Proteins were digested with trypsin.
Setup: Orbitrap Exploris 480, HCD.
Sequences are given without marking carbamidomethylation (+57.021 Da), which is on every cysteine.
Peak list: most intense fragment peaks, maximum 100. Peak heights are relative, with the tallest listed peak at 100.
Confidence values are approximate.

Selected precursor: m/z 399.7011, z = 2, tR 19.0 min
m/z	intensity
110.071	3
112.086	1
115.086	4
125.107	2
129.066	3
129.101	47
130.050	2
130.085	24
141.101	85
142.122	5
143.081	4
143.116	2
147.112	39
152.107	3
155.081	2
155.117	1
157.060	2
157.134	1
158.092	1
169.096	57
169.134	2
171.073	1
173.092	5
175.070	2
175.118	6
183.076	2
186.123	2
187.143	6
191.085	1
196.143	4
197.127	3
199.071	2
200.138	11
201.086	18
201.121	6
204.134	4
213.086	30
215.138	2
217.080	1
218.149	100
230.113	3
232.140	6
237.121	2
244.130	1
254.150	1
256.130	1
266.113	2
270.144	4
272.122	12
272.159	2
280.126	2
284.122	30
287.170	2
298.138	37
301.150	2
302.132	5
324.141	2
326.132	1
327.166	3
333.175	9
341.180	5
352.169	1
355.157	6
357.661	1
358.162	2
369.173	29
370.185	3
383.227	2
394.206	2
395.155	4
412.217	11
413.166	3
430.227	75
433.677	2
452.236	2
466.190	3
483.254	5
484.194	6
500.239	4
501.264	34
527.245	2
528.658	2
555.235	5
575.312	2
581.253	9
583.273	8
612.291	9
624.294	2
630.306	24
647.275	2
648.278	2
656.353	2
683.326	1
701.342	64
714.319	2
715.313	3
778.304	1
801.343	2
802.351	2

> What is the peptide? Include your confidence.
1. PAEAPDAK (0.99)

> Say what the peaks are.
129.101 (y1-H2O) | 130.085 (y1-NH3) | 141.101 (a2) | 147.112 (y1) | 169.096 (b2) | 173.092 (int(AE-CO)) | 183.076 (int(AE-H2O)) | 200.138 (y2-H2O) | 201.086 (int(AE)) | 201.121 (y2-NH3) | 213.086 (int(PD)) | 218.149 (y2) | 270.144 (a3) | 272.122 (int(AEA)) | 280.126 (b3-H2O) | 284.122 (int(APD)) | 298.138 (b3) | 333.175 (y3) | 341.180 (a4) | 355.157 (int(APDA)) | 369.173 (b4) | 412.217 (y4-H2O) | 413.166 (int(EAPD)) | 430.227 (y4) | 483.254 (y5-H2O) | 501.264 (y5) | 581.253 (b6) | 612.291 (y6-H2O) | 630.306 (y6) | 683.326 (y7-H2O) | 701.342 (y7)